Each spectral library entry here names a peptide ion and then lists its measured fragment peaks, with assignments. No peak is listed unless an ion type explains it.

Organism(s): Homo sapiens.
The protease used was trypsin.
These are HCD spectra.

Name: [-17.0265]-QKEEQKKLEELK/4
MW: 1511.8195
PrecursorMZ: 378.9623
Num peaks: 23
129.102 999 y1-H2O
130.086 237 y1-NH3
147.113 355 y1
215.138 59 internal LE-CO
222.124 103 b2-H2O
223.107 56 b2-NH3
240.134 319 b2
241.082 89 internal EE-H2O
243.134 76 internal LE
259.092 83 internal EE
260.197 246 y2
351.166 238 b3-H2O
369.176 226 b3
371.229 192 y3-H2O
372.177 55 internal LEE
374.706 72 precursor-NH3^4+
389.240 72 y3
498.219 85 b4
500.272 122 y4-H2O
515.246 67 internal KEEQ
518.282 127 y4
631.366 121 y5
759.459 61 y6
Match probability: 0.99

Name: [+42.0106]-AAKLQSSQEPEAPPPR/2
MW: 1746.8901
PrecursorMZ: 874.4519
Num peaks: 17
175.118 75 y1
185.092 34 b2
313.186 935 b3
369.223 176 y3
426.270 151 b4
466.275 999 y4
537.312 166 y5
554.327 60 b5
763.404 645 y7
892.445 216 y8
985.489 156 b9
1020.497 164 y9
1107.540 165 y10
1194.573 606 y11
1305.604 89 y12-NH3
1322.626 378 y12
1435.714 261 y13
Match probability: 0.99